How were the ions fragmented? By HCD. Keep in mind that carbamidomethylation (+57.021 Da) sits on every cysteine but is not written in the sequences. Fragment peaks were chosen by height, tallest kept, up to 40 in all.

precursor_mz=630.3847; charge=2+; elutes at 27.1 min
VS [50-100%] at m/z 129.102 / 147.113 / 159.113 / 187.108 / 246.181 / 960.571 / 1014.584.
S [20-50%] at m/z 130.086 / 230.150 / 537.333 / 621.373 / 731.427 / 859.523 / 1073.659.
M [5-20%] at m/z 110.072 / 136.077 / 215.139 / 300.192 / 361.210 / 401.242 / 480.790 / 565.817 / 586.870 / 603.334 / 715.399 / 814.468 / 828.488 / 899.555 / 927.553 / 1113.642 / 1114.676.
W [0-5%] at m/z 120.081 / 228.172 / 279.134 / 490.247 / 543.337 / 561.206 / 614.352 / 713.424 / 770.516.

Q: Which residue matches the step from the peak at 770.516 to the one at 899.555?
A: The residue mass of glutamate (E) is 129.043, which matches the gap of 129.039.

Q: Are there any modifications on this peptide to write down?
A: Negative.

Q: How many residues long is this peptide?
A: 11 amino acid residues.

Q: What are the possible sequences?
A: SVITKKLEDVK
Est. probability: 99%

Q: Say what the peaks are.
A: y1-H2O 129.10, y1-NH3 130.09, y1 147.11, a2 159.11, b2 187.11, internal IT 215.14, y2-H2O 228.17, internal TK 230.15, y2 246.18, b3 300.19, y3 361.21, b4 401.24, y8²⁺ 480.79, y4 490.25, y9²⁺ 537.33, y10²⁺ 586.87, y5 603.33, p-H2O²⁺ 621.37, y6-H2O 713.42, y6 731.43, b7 770.52, y7 859.52, b8 899.56, y8 960.57, b9 1014.58, y9 1073.66, b10 1113.64